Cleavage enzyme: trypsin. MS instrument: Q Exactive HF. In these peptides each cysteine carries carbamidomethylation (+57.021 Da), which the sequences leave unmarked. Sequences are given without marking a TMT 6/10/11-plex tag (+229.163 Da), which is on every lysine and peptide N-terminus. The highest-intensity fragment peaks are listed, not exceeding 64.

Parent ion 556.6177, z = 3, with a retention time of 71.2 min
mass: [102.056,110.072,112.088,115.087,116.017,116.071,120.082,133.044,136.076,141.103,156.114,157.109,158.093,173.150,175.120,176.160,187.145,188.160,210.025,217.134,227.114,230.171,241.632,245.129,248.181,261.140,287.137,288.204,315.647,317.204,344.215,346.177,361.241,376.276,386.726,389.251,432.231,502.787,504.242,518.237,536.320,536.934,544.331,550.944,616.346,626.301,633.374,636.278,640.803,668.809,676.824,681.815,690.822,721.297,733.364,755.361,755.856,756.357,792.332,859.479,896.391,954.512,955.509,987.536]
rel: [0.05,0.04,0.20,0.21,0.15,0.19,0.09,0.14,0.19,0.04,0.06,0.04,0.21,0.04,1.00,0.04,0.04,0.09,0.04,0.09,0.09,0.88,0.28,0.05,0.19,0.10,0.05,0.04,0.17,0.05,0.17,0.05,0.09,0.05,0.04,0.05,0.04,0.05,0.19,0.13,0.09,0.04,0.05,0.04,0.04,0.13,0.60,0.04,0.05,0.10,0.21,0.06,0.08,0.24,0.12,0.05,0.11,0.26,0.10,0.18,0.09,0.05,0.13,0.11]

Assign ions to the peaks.
175.120 [y1] | 288.204 [y2] | 389.251 [y3] | 536.320 [y4] | 633.374 [y5] | 502.787 [y9(2+)] | 344.215 [b1] | 504.242 [b2] | 721.297 [b4] | 792.332 [b5] | 518.237 [b7(2+)] | 690.822 [b10(2+)] | 157.109 [y1-H2O] | 158.093 [y1-NH3] | 616.346 [y5-NH3] | 386.726 [y6-NH3(2+)] | 859.479 [y7-NH3] | 987.536 [y9-NH3] | 681.815 [b10-H2O(2+)] | 636.278 [a3] | 550.944 [prec-NH3(3+)] | 217.134 [int PF-CO] | 245.129 [int PF] | 346.177 [int PFT] | 112.088 [immonium R-NH3] | 120.082 [immonium F] | 133.044 [immonium C(cam)] | 230.171 [whole tag]

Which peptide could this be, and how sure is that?
NCCGASRPFTLR (0.99)

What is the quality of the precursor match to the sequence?
That is an error of +4.7 ppm, since the calculated m/z is 556.6151.